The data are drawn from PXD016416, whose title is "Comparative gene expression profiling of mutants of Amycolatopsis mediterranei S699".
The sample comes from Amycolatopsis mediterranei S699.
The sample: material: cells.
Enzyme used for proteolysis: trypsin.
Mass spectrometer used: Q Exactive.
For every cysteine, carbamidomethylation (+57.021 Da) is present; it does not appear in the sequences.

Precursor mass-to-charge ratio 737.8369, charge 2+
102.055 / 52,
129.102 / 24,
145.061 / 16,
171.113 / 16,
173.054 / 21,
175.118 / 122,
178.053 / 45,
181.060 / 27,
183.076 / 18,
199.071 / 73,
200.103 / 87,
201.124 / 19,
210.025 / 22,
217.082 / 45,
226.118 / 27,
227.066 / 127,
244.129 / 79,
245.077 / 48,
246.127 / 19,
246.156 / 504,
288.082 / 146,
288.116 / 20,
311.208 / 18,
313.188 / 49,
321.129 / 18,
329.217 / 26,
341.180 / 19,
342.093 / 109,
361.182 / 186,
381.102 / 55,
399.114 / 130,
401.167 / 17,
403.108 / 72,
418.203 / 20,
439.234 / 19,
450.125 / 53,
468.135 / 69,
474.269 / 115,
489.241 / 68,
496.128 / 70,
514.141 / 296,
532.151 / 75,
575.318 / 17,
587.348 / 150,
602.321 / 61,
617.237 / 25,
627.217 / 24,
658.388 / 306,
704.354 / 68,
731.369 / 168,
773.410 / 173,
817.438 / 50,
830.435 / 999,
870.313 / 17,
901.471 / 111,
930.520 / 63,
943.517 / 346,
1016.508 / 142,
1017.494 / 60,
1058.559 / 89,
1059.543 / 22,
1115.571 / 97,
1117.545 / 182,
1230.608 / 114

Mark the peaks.
y1 +R (175.12); y2 +A (246.16); y3 +D (361.18); y4 +I (474.27); y5 +L (587.35); y6 +A (658.39); y7 +D (773.41); y8 +G (830.44); y9 +L (943.52); y10 +D (1058.56); y11 +G (1115.57); y12 +D (1230.61); b2 +ED (245.08); b5 +DGD (532.15); b2-H2O (227.07); b3-H2O (342.09); b4-H2O (399.11); b5-H2O (514.14); b6-H2O (627.22); b9-H2O (870.31); a1 (102.06); a2 (217.08); int(DG-CO) (145.06); int(LG) (171.11); int(DG) (173.05); int(DDG) (288.08); int(DGDL) (401.17); int(DDGD) (403.11)

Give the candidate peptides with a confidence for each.
  EDDGDLGDALIDAR (99%)
Probably co-isolated: TNKAQLIEALSER [z=2] - y5 (575.32); y6 (704.35); y7 (817.44); y8 (930.52)